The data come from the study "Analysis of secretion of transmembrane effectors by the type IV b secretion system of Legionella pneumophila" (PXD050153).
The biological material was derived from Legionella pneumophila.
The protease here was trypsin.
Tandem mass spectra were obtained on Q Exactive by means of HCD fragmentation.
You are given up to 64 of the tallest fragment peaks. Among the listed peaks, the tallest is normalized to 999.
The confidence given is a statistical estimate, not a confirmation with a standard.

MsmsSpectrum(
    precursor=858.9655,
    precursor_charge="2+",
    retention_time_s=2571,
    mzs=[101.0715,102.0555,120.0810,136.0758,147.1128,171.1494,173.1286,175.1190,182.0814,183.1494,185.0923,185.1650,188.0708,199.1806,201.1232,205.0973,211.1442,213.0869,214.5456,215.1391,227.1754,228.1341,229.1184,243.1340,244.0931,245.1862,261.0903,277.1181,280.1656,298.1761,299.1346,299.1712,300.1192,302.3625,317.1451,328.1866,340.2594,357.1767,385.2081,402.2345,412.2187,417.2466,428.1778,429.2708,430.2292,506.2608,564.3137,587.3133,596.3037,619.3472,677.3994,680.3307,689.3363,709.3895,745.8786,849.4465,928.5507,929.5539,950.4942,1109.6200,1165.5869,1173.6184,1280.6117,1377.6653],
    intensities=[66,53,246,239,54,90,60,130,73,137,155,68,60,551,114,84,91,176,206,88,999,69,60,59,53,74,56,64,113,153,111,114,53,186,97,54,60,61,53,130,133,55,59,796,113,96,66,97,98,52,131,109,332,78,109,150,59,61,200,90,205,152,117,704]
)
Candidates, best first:
#1 IIIPDSQTGDLFLER (confidence 99%)
Modifications: none | Elemental formula: C77H125N19O25 | Theoretical neutral mass: 1715.9094 Da | Precursor mass error: +4.1 ppm | Intensity explained: 58% | Bonds covered: 10 of 14 | Protein: N-succinylglutamate 5-semialdehyde dehydrogenase (astD, Q5ZUT5) | Position in protein: 292-306 | Measured neutral mass: 1715.916 Da | Stretches of unproven order: S6-Q7, G9-D10, L13-E14
Fragment ions: imm Q at 101.0715 | imm E at 102.0555 | imm F at 120.0810 | y1 at 175.1190 | internal IP-CO at 183.1494 | internal PD-CO at 185.0923 | a2 at 199.1806 | internal DL-CO at 201.1232 | internal IP at 211.1442 | internal PD at 213.0869 | internal LE-CO at 215.1391 | b2 at 227.1754 | internal DL at 229.1184 | internal LE at 243.1340 | internal SQT-H2O at 299.1346 | internal PDS at 300.1192 | internal SQT at 317.1451 | b3 at 340.2594 | y3 at 417.2466 | internal PDSQ at 428.1778 | y4 at 564.3137 | y5 at 677.3994 | y12-H2O^2 at 680.3307 | y12^2 at 689.3363 | y13^2 at 745.8786 | y7 at 849.4465 | y8 at 950.4942 | y10 at 1165.5869 | y11 at 1280.6117 | y12 at 1377.6653